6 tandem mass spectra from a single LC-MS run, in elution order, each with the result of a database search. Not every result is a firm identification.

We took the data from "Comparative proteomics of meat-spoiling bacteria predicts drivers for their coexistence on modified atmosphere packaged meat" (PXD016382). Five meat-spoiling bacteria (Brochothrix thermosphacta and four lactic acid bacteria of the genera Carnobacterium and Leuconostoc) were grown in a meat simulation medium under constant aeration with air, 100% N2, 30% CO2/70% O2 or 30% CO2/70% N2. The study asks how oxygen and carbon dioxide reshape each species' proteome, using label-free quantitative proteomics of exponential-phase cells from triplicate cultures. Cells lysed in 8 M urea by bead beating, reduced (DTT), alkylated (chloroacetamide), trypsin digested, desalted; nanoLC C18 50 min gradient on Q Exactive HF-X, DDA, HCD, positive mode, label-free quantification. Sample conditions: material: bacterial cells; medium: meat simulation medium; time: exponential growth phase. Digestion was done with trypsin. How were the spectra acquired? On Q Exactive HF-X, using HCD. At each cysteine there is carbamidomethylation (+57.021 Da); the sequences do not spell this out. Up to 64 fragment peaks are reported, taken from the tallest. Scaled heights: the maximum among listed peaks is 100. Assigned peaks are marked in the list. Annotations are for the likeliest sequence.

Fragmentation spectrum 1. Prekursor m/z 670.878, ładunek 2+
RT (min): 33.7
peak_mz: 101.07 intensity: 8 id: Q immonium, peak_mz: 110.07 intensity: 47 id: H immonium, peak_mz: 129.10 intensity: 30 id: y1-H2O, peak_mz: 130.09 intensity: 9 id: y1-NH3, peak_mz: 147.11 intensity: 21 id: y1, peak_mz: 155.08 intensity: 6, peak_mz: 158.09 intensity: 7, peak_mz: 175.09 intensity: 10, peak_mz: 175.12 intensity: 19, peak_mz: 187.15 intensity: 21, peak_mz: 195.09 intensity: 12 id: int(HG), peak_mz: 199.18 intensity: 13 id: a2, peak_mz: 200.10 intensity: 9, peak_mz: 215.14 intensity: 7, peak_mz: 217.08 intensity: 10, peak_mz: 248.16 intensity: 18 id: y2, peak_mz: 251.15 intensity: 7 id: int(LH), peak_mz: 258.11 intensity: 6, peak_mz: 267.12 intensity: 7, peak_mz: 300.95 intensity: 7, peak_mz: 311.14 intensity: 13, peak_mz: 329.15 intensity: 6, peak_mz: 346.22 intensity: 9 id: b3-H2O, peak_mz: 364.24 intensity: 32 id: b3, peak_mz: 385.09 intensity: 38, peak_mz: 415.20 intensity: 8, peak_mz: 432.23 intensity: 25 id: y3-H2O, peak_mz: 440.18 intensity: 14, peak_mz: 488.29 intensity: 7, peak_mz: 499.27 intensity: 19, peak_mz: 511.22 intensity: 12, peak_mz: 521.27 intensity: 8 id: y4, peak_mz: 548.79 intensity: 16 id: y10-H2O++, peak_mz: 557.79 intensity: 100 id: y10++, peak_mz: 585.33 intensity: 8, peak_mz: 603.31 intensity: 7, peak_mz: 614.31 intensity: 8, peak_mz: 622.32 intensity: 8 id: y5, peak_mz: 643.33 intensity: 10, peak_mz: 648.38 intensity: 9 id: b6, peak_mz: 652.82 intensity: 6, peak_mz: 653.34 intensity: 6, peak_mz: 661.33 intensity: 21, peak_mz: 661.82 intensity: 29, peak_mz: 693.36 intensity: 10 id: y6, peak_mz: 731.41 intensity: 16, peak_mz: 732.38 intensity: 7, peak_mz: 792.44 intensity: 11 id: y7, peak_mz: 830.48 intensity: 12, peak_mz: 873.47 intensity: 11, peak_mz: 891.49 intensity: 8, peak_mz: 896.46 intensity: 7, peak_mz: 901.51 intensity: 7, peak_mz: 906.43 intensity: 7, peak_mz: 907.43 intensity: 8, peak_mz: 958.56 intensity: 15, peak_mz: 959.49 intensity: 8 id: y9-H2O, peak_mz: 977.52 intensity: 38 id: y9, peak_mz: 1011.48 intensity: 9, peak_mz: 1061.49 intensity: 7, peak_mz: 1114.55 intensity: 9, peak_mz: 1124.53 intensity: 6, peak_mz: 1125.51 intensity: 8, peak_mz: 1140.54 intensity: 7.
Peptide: LLHGQVATAW(ox)TK, probability 75%
Observed mass: 1339.741 Da

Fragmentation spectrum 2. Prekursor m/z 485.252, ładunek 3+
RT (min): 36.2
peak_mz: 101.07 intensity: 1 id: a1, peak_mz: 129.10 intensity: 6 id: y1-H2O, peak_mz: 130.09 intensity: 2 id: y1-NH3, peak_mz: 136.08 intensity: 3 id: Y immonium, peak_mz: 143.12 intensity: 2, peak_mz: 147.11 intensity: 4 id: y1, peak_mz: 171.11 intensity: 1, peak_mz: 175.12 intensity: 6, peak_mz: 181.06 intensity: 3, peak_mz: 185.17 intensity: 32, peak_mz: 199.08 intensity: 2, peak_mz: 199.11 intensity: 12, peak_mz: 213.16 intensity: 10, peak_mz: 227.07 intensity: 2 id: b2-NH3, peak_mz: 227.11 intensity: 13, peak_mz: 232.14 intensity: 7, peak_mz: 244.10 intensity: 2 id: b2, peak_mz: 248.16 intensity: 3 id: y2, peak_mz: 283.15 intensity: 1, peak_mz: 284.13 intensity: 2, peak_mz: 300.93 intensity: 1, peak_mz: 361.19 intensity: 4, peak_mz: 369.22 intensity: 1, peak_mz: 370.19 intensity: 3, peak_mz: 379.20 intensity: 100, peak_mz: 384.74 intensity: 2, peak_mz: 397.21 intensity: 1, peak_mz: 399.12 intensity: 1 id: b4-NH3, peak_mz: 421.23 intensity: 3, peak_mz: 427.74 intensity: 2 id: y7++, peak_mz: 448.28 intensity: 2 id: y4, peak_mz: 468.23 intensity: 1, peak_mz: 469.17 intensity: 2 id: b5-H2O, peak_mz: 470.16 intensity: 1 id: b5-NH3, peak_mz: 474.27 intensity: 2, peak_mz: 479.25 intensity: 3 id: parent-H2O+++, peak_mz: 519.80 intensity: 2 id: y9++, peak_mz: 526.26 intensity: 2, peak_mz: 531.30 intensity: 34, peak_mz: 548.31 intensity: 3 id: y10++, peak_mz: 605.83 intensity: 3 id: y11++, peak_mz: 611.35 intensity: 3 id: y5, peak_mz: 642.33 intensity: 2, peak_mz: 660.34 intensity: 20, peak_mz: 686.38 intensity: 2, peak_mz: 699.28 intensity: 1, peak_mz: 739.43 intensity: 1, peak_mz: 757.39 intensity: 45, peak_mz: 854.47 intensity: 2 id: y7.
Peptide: QDN(deam)GALDKYSITK, probability 90%
Intensity explained: 13%
Bond coverage: 8 of 12
Observed mass: 1452.734 Da

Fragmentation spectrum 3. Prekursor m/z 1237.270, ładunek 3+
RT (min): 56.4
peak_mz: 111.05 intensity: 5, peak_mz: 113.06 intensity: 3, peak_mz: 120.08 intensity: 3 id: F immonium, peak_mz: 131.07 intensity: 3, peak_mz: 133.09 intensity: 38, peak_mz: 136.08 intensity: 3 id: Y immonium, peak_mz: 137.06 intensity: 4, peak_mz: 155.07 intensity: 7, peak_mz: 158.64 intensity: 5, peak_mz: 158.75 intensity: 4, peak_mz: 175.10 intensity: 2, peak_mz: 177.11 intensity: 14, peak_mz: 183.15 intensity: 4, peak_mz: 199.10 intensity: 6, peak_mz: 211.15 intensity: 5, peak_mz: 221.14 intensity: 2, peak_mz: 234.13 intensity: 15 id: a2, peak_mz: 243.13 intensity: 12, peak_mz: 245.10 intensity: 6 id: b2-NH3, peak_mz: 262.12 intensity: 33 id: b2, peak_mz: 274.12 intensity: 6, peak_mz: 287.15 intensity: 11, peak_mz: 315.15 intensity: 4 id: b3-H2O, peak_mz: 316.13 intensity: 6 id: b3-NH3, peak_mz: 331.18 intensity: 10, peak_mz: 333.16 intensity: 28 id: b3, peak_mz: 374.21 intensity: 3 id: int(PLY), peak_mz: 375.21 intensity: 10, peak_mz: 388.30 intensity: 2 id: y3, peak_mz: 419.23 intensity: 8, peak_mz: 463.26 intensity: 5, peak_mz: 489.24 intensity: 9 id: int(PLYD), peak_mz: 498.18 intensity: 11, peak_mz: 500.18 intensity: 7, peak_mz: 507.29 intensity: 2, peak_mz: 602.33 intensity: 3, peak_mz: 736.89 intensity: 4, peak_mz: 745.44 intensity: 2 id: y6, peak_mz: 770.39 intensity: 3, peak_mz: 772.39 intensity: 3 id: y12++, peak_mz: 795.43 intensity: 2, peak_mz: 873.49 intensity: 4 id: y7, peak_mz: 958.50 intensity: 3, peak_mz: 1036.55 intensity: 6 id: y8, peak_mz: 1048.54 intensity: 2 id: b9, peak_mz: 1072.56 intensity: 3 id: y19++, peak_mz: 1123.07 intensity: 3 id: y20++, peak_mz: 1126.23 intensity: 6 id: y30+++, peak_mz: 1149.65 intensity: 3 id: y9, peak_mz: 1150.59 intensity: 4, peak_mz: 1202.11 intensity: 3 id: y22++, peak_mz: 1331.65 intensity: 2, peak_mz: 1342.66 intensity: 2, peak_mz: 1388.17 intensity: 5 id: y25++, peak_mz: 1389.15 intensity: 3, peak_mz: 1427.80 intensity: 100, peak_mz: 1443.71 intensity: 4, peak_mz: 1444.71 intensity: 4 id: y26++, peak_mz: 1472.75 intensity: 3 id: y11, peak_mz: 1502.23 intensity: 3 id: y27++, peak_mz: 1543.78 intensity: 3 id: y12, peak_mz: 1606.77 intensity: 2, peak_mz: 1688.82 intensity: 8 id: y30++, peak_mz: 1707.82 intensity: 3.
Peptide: NFAPLYDINEESATGTSNGALACYLYQQNDLKK via the M+1 peak, probability 90%
Intensity explained: 35%
Bond coverage: 16 of 32
Observed mass: 3708.788 Da (M+1 peak)

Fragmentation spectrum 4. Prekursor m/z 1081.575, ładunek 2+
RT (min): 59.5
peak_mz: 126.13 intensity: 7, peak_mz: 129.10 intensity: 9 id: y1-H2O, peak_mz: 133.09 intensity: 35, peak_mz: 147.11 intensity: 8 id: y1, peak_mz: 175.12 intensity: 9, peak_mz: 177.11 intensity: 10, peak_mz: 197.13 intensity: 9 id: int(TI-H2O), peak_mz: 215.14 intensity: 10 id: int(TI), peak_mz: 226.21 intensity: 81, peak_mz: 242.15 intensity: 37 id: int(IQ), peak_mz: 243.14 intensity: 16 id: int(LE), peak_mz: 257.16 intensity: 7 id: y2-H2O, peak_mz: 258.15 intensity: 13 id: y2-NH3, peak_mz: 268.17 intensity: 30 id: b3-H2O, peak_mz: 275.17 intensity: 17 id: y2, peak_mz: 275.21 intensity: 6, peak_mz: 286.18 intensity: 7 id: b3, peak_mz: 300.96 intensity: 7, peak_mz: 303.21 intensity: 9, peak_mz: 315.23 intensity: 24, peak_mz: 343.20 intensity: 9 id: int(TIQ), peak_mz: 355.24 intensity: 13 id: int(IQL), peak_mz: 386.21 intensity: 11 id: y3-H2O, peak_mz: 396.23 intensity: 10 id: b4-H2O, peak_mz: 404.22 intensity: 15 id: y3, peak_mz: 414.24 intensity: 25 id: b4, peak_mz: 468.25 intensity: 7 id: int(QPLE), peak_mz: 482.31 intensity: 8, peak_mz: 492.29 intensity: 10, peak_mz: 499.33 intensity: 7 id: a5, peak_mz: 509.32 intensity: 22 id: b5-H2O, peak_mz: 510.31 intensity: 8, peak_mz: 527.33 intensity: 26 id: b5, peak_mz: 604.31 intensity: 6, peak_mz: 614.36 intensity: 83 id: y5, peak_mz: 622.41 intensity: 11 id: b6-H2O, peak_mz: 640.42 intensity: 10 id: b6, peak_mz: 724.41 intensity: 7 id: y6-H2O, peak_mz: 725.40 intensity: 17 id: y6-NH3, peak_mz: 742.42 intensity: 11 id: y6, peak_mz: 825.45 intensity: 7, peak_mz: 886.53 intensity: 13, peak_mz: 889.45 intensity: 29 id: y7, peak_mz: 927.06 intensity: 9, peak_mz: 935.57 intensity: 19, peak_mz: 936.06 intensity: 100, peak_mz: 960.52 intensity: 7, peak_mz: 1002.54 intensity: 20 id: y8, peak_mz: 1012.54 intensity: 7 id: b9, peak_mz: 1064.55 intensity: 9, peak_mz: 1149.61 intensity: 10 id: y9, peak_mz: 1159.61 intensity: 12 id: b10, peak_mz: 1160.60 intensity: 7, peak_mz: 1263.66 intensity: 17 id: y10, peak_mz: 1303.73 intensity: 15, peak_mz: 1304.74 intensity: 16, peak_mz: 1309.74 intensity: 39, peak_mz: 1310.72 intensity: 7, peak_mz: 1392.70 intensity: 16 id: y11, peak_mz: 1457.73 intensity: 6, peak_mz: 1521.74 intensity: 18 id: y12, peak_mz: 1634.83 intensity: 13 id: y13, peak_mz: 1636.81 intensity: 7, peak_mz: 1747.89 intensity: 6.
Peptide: ATIQLLEENFIM(ox)QPLEQK via the M+1 peak, probability 99%
Intensity explained: 54%
Bond coverage: 14 of 17
Source protein: Probable dual-specificity RNA methyltransferase RlmN (rlmN, A0A2R7ZUG5)
Location: 51-68
Observed mass: 2161.135 Da (M+1 peak)

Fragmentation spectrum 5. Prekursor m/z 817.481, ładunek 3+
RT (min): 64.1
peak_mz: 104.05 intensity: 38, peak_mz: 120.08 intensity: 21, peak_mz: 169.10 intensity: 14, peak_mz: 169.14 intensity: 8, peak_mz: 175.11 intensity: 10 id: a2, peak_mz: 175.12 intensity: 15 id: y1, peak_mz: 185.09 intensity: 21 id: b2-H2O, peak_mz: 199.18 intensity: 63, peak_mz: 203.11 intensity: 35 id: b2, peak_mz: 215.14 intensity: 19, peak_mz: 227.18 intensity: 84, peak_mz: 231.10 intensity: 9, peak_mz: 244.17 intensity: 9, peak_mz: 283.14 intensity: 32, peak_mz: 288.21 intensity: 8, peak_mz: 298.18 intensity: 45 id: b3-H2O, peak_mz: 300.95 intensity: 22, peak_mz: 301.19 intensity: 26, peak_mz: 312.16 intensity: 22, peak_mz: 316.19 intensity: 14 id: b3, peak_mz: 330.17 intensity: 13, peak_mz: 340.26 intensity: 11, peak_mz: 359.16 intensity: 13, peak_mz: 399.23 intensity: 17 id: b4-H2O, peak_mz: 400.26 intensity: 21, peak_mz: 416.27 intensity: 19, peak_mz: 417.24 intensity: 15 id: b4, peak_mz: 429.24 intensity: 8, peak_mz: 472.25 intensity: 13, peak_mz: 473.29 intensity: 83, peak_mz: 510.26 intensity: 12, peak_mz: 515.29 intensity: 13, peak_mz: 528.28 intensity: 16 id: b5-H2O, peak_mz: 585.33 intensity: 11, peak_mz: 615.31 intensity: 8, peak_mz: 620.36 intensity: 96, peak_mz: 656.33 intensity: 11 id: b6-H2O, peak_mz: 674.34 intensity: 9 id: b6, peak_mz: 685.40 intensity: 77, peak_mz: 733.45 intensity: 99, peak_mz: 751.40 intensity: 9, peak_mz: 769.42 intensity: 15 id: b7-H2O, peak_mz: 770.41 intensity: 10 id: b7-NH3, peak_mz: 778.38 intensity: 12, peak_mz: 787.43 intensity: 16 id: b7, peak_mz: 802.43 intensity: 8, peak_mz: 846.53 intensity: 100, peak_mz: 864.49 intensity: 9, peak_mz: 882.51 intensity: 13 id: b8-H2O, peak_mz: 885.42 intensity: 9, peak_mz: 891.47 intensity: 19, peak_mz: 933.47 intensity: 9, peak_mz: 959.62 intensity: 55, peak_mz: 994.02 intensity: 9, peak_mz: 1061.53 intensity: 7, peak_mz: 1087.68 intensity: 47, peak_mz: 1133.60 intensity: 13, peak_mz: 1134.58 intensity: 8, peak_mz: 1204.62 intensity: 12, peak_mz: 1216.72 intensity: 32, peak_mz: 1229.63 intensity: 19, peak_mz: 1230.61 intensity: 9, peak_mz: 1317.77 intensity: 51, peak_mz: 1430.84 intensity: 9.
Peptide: TTLTEQLLLHGGVIREAGTVKGR via the M+1 peak, probability 60%
Observed mass: 2449.421 Da (M+1 peak)

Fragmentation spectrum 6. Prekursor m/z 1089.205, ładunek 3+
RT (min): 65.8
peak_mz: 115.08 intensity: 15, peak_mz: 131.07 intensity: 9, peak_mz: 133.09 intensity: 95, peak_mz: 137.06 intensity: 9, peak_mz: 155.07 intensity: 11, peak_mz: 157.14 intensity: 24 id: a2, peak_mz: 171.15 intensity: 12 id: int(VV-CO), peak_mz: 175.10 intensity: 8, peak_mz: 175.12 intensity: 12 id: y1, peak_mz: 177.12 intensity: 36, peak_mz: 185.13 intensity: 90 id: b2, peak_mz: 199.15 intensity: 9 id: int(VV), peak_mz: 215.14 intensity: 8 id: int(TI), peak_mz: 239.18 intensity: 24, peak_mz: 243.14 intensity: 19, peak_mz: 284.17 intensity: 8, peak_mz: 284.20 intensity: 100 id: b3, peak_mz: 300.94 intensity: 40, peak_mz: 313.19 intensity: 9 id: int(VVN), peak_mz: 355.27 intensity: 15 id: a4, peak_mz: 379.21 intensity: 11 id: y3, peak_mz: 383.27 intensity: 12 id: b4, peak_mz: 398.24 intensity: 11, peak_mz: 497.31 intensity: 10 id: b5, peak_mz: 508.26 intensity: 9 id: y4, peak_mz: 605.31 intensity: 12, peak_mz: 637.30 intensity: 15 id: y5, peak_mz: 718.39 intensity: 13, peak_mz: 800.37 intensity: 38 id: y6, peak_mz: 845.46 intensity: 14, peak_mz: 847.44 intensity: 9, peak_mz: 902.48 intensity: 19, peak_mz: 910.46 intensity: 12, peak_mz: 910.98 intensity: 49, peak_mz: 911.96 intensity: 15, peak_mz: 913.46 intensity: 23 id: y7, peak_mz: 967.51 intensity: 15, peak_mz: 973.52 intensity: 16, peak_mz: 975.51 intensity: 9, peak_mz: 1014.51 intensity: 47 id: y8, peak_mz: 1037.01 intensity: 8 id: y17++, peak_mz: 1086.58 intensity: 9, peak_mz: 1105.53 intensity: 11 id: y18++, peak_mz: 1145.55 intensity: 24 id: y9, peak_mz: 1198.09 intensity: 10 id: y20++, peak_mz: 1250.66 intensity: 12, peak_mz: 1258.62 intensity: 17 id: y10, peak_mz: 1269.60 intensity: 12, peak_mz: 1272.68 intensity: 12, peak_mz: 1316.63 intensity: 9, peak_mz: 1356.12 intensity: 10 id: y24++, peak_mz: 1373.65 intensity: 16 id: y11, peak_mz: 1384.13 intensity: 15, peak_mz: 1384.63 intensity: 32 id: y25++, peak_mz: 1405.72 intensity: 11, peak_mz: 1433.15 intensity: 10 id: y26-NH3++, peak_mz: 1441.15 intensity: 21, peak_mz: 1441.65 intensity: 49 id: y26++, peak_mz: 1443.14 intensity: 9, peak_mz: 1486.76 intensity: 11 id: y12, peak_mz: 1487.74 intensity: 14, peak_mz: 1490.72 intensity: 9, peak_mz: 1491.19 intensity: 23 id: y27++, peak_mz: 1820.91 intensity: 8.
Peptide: LAVVNGGDGSGQHPSQ(deam)CLLDLMTIYEEFGR via the M+1 peak, probability 80% or LAVVNGGDGSGQHPSQCLLDLMTIYEEFGR via the M+2 peak, probability 5%
The 1 Da shift has two readings: isotope or deamidation.
Source protein: Aspartate carbamoyltransferase (pyrB, A0A2R8A043)
Location: 126-155
Observed mass: 3264.593 Da (M+1 peak)